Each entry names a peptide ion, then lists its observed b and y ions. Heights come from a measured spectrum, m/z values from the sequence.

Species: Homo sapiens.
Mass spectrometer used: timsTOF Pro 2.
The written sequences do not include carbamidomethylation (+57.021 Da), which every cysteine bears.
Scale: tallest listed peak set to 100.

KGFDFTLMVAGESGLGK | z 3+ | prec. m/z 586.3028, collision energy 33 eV
204.134 61 y2
317.218 49 y3
348.671 56 b6(2+)
461.272 82 y5
590.314 46 y6
595.287 49 b5
647.336 55 y7
696.335 28 b6
718.373 100 y8
809.419 58 b7
817.441 24 y9
940.460 33 b8
948.482 41 y10
1039.528 35 b9

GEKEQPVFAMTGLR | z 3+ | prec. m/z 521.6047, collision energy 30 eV
345.224 76 y3
446.272 100 y4
572.267 59 b5
577.313 57 y5
648.350 81 y6
669.320 26 b6
768.389 10 b7
795.418 97 y7
894.487 47 y8
915.457 10 b8
986.494 67 b9
991.539 76 y9
1119.598 51 y10

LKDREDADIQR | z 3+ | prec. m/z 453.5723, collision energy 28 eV
303.178 60 y2
357.213 7 b3
379.196 100 b6(2+)
416.262 43 y3
472.228 92 b8(2+)
501.752 90 y8(2+)
528.770 45 b9(2+)
531.289 83 y4
559.265 78 y9(2+)
602.326 47 y5
623.313 82 y10(2+)
757.384 26 b6
943.448 7 b8

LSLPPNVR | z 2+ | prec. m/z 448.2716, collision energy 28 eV
388.230 24 y3
485.283 57 y4
582.336 100 y5
695.420 48 y6
782.452 61 y7

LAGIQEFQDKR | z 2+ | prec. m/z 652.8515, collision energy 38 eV
242.150 76 b3
303.214 43 y2
355.234 61 b4
418.241 44 y3
546.299 38 y4
612.335 42 b6
693.368 46 y5
822.410 79 y6
950.469 100 y7
1002.489 36 b9
1120.575 31 y9
1191.612 52 y10

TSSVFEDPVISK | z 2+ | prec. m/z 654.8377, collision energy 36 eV
543.350 39 y5
651.298 62 b6
658.377 100 y6
787.420 52 y7
934.488 44 y8
962.447 37 b9
1033.556 18 y9
1120.589 45 y10

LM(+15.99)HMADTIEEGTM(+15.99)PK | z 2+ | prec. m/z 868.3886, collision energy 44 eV
244.166 97 y2
391.201 93 y3
398.186 100 b3
529.226 37 b4
549.270 64 y5
600.263 55 b5
678.313 56 y6
715.290 49 b6
807.355 65 y7
920.439 55 y8
929.422 68 b8
1021.487 9 y9
1058.464 97 b9
1136.514 58 y10
1207.551 29 y11
1338.592 60 y12
1345.576 78 b12
1475.651 53 y13
1492.612 10 b13

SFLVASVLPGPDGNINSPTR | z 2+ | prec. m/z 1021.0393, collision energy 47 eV
460.251 100 y4
518.297 52 b5
605.329 52 b6
687.378 63 y6
704.398 40 b7
817.482 37 b8
914.535 45 b9
1070.522 42 y10
1224.597 84 y12
1337.681 15 y13
1523.781 34 y15

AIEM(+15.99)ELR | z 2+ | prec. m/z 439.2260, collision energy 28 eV
288.203 33 y2
314.171 69 b3
417.246 35 y3
564.281 63 y4
693.324 100 y5
703.333 13 b6
806.408 55 y6

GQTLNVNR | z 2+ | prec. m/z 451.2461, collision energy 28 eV
289.162 95 y2
388.230 72 y3
502.273 60 y4
615.357 100 y5
716.405 64 y6

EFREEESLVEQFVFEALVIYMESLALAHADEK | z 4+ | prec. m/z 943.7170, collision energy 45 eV
276.155 34 y2
277.118 50 b2
433.219 38 b3
462.219 32 y4
510.735 75 b8(2+)
560.269 47 b9(2+)
562.262 41 b4
592.301 62 y11(2+)
599.278 38 y5
624.791 41 b10(2+)
670.315 51 y6
688.820 93 b11(2+)
691.305 32 b5
739.353 55 y13(2+)
762.354 36 b12(2+)
783.400 31 y7
795.895 52 y14(2+)
811.888 46 b13(2+)
820.347 26 b6
845.429 59 y15(2+)
854.437 40 y8
901.971 12 y16(2+)
907.379 31 b7
937.490 34 y17(2+)
949.944 25 b15(2+)
967.521 29 y9
985.463 54 b16(2+)
1002.011 46 y18(2+)
1020.463 100 b8
1054.553 34 y10
1075.546 54 y19(2+)
1091.539 20 b18(2+)
1119.532 52 b9
1125.080 52 y20(2+)
1183.595 27 y11
1198.614 57 y21(2+)
1248.574 33 b10
1262.643 32 y22(2+)
1314.636 25 y12
1327.165 47 y23(2+)
1376.633 21 b11
1459.712 34 b24(2+)
1477.699 25 y13
1523.701 33 b12
1590.783 19 y14
1622.770 35 b13
1689.852 28 y15

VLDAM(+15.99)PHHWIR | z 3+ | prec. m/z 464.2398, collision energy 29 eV
374.704 75 y5(2+)
423.230 46 y6(2+)
532.266 86 y8(2+)
589.780 78 y9(2+)
611.341 34 y4
643.312 69 b6
646.322 52 y10(2+)
748.400 41 y5
845.453 100 y6
917.430 16 b8

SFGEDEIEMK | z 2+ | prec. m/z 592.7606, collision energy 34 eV
235.108 57 b2
278.153 59 y2
292.129 57 b3
407.196 37 y3
520.280 29 y4
649.323 17 y5
764.349 59 y6
893.392 70 y7
950.414 100 y8

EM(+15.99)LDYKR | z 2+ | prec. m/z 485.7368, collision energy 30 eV
277.085 48 b2
303.214 79 y2
390.169 61 b3
466.277 42 y3
581.304 73 y4
694.388 100 y5
841.424 40 y6